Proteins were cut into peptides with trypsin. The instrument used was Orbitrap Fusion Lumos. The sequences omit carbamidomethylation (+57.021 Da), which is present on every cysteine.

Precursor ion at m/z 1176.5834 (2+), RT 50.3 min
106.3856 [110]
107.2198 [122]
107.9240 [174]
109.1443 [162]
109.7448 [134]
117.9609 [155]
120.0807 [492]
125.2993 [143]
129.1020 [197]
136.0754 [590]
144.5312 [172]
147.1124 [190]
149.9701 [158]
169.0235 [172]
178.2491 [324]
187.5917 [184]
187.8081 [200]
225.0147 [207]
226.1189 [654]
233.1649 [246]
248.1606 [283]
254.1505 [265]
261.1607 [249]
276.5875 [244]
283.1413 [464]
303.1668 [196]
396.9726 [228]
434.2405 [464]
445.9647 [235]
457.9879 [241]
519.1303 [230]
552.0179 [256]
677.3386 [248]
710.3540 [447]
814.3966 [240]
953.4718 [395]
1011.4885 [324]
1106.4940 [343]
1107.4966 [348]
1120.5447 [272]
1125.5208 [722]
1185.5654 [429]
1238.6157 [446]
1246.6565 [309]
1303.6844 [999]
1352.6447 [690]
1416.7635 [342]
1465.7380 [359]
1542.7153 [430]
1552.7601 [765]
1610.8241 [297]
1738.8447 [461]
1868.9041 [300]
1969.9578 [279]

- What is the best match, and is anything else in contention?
  LFAGPQWSINIGDKDFEWTK (0.99)

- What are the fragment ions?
  - immonium F, 120.0807
- y1-H2O, 129.1020
- y1, 147.1124
- AGP internal, 226.1189
- a2, 233.1649
- y2, 248.1606
- b2, 261.1607
- GPQ internal, 283.1413
- y3, 434.2405
- y5, 710.3540
- y7, 953.4718
- y9-H2O, 1107.4966
- y9, 1125.5208
- y10, 1238.6157
- y11, 1352.6447
- y12, 1465.7380
- y13, 1552.7601
- y14, 1738.8447

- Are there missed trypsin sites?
  1 found, after K14.

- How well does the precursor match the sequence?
  The calculated value is m/z 1176.5866, and the resulting error is -2.7 ppm.

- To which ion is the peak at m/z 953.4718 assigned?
  Peak m/z 953.4718 -> y7: the last 7 residues (KDFEWTK), charge 1+.